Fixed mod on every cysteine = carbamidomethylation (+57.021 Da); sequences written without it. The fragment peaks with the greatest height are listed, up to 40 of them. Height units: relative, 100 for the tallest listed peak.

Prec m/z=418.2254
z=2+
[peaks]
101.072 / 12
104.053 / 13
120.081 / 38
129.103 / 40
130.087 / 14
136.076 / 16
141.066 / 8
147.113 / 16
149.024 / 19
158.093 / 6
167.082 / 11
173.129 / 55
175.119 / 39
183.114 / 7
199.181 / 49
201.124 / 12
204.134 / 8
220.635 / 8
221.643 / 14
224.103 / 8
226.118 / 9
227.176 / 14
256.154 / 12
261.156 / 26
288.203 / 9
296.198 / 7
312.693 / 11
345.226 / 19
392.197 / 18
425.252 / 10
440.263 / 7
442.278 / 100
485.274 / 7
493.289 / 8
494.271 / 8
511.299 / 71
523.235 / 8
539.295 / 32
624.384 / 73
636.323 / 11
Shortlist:
  LLS[Phospho]PGLR [0.99]
Chemical formula: C34H63N10O12P
Calculated mass: 834.4365 Da
Precursor mass error: -0.2 ppm
Matched intensity: 51%
Bonds covered: 5 of 6
Neutral mass: 834.436 Da
Stretches of unproven order: none
Fragment annotation: 158.09 (y1-NH3), 175.12 (y1), 199.18 (a2), 221.64 (y4++), 227.18 (b2), 256.15 (y5-H3PO4++), 288.20 (y2), 296.20 (b3-H3PO4), 312.69 (y6-H3PO4++), 345.23 (y3), 425.25 (y4-NH3), 442.28 (y4), 511.30 (y5-H3PO4), 624.38 (y6-H3PO4)

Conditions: Sample source (organism): Neurospora crassa. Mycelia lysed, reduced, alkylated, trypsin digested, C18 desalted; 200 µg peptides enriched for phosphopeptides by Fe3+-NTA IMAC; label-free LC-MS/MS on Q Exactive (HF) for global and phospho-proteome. Conditions of this sample: strain: FGSC 2489; genotype: wild type; medium: Vogel's salts, pre-grown on 2% sucrose; treatment: glucomannodextrins; dose: 2 mM; time: 2 minute; extract: IMAC phosphopeptide enrichment.